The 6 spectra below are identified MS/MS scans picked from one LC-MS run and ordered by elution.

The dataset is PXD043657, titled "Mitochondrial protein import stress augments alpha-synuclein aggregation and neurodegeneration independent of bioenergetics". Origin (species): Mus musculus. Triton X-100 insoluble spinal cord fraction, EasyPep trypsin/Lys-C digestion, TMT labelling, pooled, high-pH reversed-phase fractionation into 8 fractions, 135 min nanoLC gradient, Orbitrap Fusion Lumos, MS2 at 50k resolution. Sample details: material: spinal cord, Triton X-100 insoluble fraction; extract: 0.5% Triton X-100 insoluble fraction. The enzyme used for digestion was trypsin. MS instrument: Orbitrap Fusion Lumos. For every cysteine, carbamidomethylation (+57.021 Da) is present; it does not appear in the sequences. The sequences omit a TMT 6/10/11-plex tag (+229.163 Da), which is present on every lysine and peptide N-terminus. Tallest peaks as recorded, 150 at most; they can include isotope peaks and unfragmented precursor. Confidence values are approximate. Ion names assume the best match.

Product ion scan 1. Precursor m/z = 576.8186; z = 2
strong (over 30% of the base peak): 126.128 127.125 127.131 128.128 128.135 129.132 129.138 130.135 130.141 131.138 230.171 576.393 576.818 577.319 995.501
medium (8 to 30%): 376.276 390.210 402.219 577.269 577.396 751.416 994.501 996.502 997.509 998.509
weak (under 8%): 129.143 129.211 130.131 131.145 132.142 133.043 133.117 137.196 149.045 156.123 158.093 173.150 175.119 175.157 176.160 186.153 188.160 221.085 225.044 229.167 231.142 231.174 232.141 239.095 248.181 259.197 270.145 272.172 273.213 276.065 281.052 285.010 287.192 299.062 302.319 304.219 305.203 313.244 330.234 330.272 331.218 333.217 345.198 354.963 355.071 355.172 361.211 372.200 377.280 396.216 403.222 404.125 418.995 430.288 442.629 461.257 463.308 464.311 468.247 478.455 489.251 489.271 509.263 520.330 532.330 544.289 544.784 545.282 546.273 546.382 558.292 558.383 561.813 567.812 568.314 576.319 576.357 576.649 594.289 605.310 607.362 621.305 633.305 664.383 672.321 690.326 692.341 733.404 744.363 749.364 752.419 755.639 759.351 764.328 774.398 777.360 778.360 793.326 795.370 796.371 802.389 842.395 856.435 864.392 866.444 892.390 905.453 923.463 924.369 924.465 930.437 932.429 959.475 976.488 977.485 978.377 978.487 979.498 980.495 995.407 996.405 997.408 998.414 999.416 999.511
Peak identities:
- 376.276: y1
- 463.308: y2
- 520.330: y3
- 607.362: y4
- 664.383: y5
- 751.416: y6
- 866.444: y7
- 287.192: b1
- 402.219: b2
- 489.251: b3
- 546.273: b4
- 633.305: b5
- 690.326: b6
- 777.360: b7
- 733.404: y6-H2O
- 672.321: b6-H2O
- 759.351: b7-H2O
- 259.197: a1
- 461.257: a3
- 605.310: a5
- 749.364: a7
- 567.812: p-H2O++
- 576.818: p++
- 230.171: intact tag
- 126.128: reporter
- 127.125: reporter
- 127.131: reporter
- 128.128: reporter
- 128.135: reporter
- 129.132: reporter
- 129.138: reporter
- 129.143: reporter
- 130.131: reporter
- 130.135: reporter
- 130.141: reporter
- 131.138: reporter
- 131.145: reporter
- 132.142: reporter isotope
- 231.174: intact tag isotope
- 377.280: y1 isotope
- 403.222: b2 isotope
- 464.311: y2 isotope
- 568.314: p-H2O++ isotope
- 577.319: p++ isotope
- 752.419: y6 isotope
- 778.360: b7 isotope
Likeliest peptide: GDSGSGSK
Estimated confidence: 99%
Modified residues: only the fixed ones
Chemical formula: C41[13C]8H83N11[15N]2O18
Intensity explained: 65%

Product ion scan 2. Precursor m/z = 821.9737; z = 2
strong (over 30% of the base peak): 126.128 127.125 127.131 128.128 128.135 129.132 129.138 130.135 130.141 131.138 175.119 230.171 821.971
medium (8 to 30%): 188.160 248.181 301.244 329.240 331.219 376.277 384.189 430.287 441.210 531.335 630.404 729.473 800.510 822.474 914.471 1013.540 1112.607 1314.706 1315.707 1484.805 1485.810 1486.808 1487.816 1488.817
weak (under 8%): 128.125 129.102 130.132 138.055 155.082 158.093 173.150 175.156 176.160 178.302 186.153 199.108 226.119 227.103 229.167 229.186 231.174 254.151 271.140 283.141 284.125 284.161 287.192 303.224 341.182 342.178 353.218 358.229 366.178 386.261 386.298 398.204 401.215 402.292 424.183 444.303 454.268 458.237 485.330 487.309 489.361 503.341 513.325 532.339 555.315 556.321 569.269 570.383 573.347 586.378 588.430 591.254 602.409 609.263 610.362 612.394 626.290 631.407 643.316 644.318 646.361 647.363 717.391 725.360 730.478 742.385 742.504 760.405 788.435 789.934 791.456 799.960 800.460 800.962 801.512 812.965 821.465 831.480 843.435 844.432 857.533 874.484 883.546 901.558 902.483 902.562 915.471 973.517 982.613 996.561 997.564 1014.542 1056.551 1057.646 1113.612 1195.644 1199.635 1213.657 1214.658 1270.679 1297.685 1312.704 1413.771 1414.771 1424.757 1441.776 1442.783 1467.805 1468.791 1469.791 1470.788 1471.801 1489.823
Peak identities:
- 175.119: y1
- 401.215: y3
- 458.237: y4
- 643.316: y6
- 742.385: y7
- 843.435: y8
- 914.471: y9
- 1013.540: y10
- 1112.607: y11
- 1213.657: y12
- 1314.706: y13
- 329.240: b1
- 430.287: b2
- 531.335: b3
- 630.404: b4
- 729.473: b5
- 800.510: b6
- 901.558: b7
- 1057.646: b9
- 158.093: y1-NH3
- 384.189: y3-NH3
- 441.210: y4-NH3
- 569.269: y5-NH3
- 626.290: y6-NH3
- 725.360: y7-NH3
- 1195.644: y12-H2O
- 1297.685: y13-NH3
- 513.325: b3-H2O
- 612.394: b4-H2O
- 883.546: b7-H2O
- 982.613: b8-H2O
- 301.244: a1
- 402.292: a2
- 503.341: a3
- 602.409: a4
- 812.965: p-H2O++
- 821.971: p++
- 155.082: int GP
- 199.108: int PE-CO
- 227.103: int PE
- 283.141: int QGP
- 284.125: int GPE
- 342.178: int VGQG
- 230.171: intact tag
- 126.128: reporter
- 127.125: reporter
- 127.131: reporter
- 128.125: reporter
- 128.128: reporter
- 128.135: reporter
- 129.132: reporter
- 129.138: reporter
- 130.132: reporter
- 130.135: reporter
- 130.141: reporter
- 131.138: reporter
- 231.174: intact tag isotope
- 532.339: b3 isotope
- 631.407: b4 isotope
- 644.318: y6 isotope
- 730.478: b5 isotope
- 801.512: b6 isotope
- 822.474: p++ isotope
- 844.432: y8 isotope
- 902.562: b7 isotope
- 915.471: y9 isotope
- 1014.542: y10 isotope
- 1113.612: y11 isotope
- 1214.658: y12 isotope
- 1315.707: y13 isotope
Likeliest peptide: VTTVVATVGQGPER
Estimated confidence: 99%
Modified residues: only the fixed ones
Chemical formula: C68[13C]4H124N19[15N]O23
Intensity explained: 74%
Probably mixed in: TLSDNVNLPQGVR/2 at m/z 821.46, with b2 444.303, y5 556.321, b4 646.361, b5 760.405, b7 973.517, y9 996.561, b12 1467.805

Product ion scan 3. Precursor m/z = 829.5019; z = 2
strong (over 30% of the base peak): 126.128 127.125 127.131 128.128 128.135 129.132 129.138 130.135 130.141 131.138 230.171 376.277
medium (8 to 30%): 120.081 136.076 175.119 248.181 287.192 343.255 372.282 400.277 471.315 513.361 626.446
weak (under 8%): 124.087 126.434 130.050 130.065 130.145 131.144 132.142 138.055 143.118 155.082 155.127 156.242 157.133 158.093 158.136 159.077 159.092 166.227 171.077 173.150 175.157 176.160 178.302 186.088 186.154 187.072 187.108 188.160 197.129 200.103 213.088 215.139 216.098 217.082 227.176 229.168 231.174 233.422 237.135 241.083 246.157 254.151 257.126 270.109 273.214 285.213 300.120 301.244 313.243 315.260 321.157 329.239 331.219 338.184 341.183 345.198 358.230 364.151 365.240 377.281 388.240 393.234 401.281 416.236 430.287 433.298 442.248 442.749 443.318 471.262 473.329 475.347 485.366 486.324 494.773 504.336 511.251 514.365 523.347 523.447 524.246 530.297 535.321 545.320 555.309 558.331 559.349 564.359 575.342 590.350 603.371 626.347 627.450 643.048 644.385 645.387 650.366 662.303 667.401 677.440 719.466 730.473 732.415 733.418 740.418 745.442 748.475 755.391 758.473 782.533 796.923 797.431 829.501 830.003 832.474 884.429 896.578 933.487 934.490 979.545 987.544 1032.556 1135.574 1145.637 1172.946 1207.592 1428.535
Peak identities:
- 376.277: y1
- 504.336: y2
- 933.487: y6
- 1032.556: y7
- 1145.637: y8
- 287.192: b1
- 400.277: b2
- 513.361: b3
- 626.446: b4
- 782.533: b6
- 896.578: b7
- 486.324: y2-H2O
- 372.282: a2
- 485.366: a3
- 829.501: p++
- 230.171: intact tag
- 126.128: reporter
- 127.125: reporter
- 127.131: reporter
- 128.128: reporter
- 128.135: reporter
- 129.132: reporter
- 129.138: reporter
- 130.135: reporter
- 130.141: reporter
- 130.145: reporter
- 131.138: reporter
- 131.144: reporter
- 132.142: reporter isotope
- 231.174: intact tag isotope
- 377.281: y1 isotope
- 401.281: b2 isotope
- 514.365: b3 isotope
- 627.450: b4 isotope
- 830.003: p++ isotope
- 934.490: y6 isotope
Likeliest peptide: GIILVGNEEQK
Estimated confidence: 99%
Modified residues: only the fixed ones
Chemical formula: C68[13C]8H130N16[15N]2O22
Intensity explained: 70%

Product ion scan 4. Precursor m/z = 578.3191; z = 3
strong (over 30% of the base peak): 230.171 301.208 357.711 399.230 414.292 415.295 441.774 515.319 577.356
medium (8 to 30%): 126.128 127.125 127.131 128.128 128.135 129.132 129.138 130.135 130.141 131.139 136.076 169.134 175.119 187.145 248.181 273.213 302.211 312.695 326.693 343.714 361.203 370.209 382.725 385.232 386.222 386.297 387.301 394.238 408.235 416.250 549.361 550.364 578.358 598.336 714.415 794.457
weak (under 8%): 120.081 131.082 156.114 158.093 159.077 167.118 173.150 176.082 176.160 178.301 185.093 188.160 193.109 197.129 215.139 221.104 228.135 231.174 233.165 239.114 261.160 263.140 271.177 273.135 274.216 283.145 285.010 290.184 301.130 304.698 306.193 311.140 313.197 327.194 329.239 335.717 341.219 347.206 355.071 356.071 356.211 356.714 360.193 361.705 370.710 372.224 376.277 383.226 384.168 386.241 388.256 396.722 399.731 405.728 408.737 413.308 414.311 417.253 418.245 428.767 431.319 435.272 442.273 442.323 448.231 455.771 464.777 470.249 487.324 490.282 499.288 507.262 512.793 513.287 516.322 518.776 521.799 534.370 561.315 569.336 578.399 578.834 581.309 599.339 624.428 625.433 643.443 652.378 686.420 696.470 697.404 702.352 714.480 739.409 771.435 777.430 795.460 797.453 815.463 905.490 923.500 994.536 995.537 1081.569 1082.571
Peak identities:
- 175.119: y1
- 435.272: y3
- 598.336: y4
- 697.404: y5
- 794.457: y6
- 923.500: y7
- 994.536: y8
- 1081.569: y9
- 416.250: b1
- 515.319: b2
- 652.378: b3
- 326.693: b3++
- 739.409: b4
- 370.209: b4++
- 405.728: b5++
- 470.249: b6++
- 518.776: b7++
- 158.093: y1-NH3
- 271.177: y2-NH3
- 418.245: y3-NH3
- 581.309: y4-NH3
- 777.430: y6-NH3
- 905.490: y7-H2O
- 361.203: b4-H2O++
- 396.722: b5-H2O++
- 388.256: a1
- 487.324: a2
- 360.193: int PVY
- 507.262: int PVYF
- 120.081: immonium F
- 136.076: immonium Y
- 230.171: intact tag
- 126.128: reporter
- 127.125: reporter
- 127.131: reporter
- 128.128: reporter
- 128.135: reporter
- 129.132: reporter
- 129.138: reporter
- 130.135: reporter
- 130.141: reporter
- 131.139: reporter
- 231.174: intact tag isotope
- 327.194: b3++ isotope
- 361.705: b4-H2O++ isotope
- 370.710: b4++ isotope
- 417.253: b1 isotope
- 516.322: b2 isotope
- 599.339: y4 isotope
- 795.460: y6 isotope
- 995.537: y8 isotope
- 1082.571: y9 isotope
Likeliest peptide: WVHSAEPVYFLR
Estimated confidence: 99%
Modified residues: only the fixed ones
Chemical formula: C81[13C]4H122N19[15N]O19
Intensity explained: 33%

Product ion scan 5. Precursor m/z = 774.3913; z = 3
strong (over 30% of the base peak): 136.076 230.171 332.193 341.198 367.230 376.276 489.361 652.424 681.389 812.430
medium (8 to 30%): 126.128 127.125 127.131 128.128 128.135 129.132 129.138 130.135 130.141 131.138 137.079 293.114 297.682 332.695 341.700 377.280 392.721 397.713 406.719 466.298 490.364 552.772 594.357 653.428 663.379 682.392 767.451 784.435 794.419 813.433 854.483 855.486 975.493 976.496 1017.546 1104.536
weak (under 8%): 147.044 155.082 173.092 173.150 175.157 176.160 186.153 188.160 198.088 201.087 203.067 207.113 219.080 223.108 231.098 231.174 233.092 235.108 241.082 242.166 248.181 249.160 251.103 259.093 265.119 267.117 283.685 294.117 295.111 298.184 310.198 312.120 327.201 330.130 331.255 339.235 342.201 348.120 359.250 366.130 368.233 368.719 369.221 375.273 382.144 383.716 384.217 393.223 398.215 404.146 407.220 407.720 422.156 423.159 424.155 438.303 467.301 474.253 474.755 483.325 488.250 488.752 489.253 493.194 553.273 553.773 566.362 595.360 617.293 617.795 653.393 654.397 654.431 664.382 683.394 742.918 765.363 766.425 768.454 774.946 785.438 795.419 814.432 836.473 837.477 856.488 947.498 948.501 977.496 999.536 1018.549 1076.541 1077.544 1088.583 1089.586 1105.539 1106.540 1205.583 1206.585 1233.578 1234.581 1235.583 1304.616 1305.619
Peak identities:
- 376.276: y1
- 489.361: y2
- 652.424: y3
- 767.451: y4
- 854.483: y5
- 1017.546: y6
- 1088.583: y7
- 367.230: b1
- 466.298: b2
- 594.357: b3
- 297.682: b3++
- 681.389: b4
- 341.198: b4++
- 812.430: b5
- 406.719: b5++
- 975.493: b6
- 488.250: b6++
- 1104.536: b7
- 552.772: b7++
- 1233.578: b8
- 617.293: b8++
- 1304.616: b9
- 359.250: y1-NH3
- 836.473: y5-H2O
- 999.536: y6-H2O
- 663.379: b4-H2O
- 332.193: b4-H2O++
- 794.419: b5-H2O
- 397.713: b5-H2O++
- 339.235: a1
- 438.303: a2
- 566.362: a3
- 653.393: a4
- 784.435: a5
- 947.498: a6
- 1076.541: a7
- 1205.583: a8
- 173.092: int EA-CO
- 201.087: int EA
- 203.067: int SD
- 207.113: int AY-CO
- 219.080: int SM
- 223.108: int YS-CO
- 231.098: int EE-CO
- 233.092: int YS-H2O
- 235.108: int AY
- 241.082: int EE-H2O
- 251.103: int YS
- 259.093: int EE
- 265.119: int YE-CO
- 267.117: int MY-CO
- 293.114: int YE
- 295.111: int MY
- 312.120: int EEA-H2O
- 330.130: int EEA
- 348.120: int YSD-H2O
- 366.130: int YSD
- 382.144: int SMY
- 404.146: int YEE-H2O
- 422.156: int YEE
- 424.155: int MYE
- 493.194: int YEEA
- 136.076: immonium Y
- 230.171: intact tag
- 126.128: reporter
- 127.125: reporter
- 127.131: reporter
- 128.128: reporter
- 128.135: reporter
- 129.132: reporter
- 129.138: reporter
- 130.135: reporter
- 130.141: reporter
- 131.138: reporter
- 137.079: immonium Y isotope
- 231.174: intact tag isotope
- 294.117: int YE isotope
- 298.184: b3++ isotope
- 332.695: b4-H2O++ isotope
- 341.700: b4++ isotope
- 342.201: b4++ 2nd isotope
- 368.233: b1 isotope
- 377.280: y1 isotope
- 398.215: b5-H2O++ isotope
- 407.220: b5++ isotope
- 407.720: b5++ 2nd isotope
- 423.159: int YEE isotope
- 467.301: b2 isotope
- 488.752: b6++ isotope
- 489.253: b6++ 2nd isotope
- 490.364: y2 isotope
- 553.273: b7++ isotope
- 553.773: b7++ 2nd isotope
- 595.360: b3 isotope
- 617.795: b8++ isotope
- 653.428: y3 isotope
- 654.397: a4 isotope
- 654.431: y3 2nd isotope
- 664.382: b4-H2O isotope
- 682.392: b4 isotope
- 683.394: b4 2nd isotope
- 768.454: y4 isotope
- 785.438: a5 isotope
- 795.419: b5-H2O isotope
- 813.433: b5 isotope
- 814.432: b5 2nd isotope
- 837.477: y5-H2O isotope
- 855.486: y5 isotope
- 856.488: y5 2nd isotope
- 948.501: a6 isotope
- 976.496: b6 isotope
- 977.496: b6 2nd isotope
- 1018.549: y6 isotope
- 1077.544: a7 isotope
- 1089.586: y7 isotope
- 1105.539: b7 isotope
- 1106.540: b7 2nd isotope
- 1206.585: a8 isotope
- 1234.581: b8 isotope
- 1235.583: b8 2nd isotope
- 1305.619: b9 isotope
Likeliest peptide: HVQSMYEEAYSDYLK
Estimated confidence: 99%
Modified residues: only the fixed ones
Chemical formula: C99[13C]8H159N21[15N]2O32S
Intensity explained: 94%

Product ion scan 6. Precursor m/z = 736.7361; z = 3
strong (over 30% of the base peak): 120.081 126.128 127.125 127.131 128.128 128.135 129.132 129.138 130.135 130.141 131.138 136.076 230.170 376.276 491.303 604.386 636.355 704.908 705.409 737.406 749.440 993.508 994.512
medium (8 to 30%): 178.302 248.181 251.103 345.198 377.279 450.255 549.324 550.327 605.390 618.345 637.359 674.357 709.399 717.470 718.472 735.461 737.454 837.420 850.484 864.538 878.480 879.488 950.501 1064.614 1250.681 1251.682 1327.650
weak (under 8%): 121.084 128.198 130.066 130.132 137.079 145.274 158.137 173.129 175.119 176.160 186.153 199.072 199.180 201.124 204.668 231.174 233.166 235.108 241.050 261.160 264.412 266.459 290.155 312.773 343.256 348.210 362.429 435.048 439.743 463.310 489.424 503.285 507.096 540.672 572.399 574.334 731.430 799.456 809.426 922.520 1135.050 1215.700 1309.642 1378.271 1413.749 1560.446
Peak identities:
- 376.276: y1
- 491.303: y2
- 604.386: y3
- 717.470: y4
- 864.538: y5
- 450.255: b2
- 549.324: b3
- 636.355: b4
- 749.440: b5
- 878.480: b6
- 993.508: b7
- 618.345: b4-H2O
- 731.430: b5-H2O
- 850.484: a6
- 173.129: int SL-CO
- 201.124: int SL
- 233.166: int FL-CO
- 235.108: int SF
- 261.160: int FL
- 120.081: immonium F
- 136.076: immonium Y
- 230.170: intact tag
- 126.128: reporter
- 127.125: reporter
- 127.131: reporter
- 128.128: reporter
- 128.135: reporter
- 129.132: reporter
- 129.138: reporter
- 130.132: reporter
- 130.135: reporter
- 130.141: reporter
- 131.138: reporter
- 121.084: immonium F isotope
- 137.079: immonium Y isotope
- 231.174: intact tag isotope
- 377.279: y1 isotope
- 550.327: b3 isotope
- 605.390: y3 isotope
- 637.359: b4 isotope
- 718.472: y4 isotope
- 879.488: b6 isotope
- 994.512: b7 isotope
Likeliest peptide: GYVSLEDYTSFLIDK
Estimated confidence: 99%
Modified residues: only the fixed ones
Chemical formula: C97[13C]8H160N18[15N]2O31
Intensity explained: 74%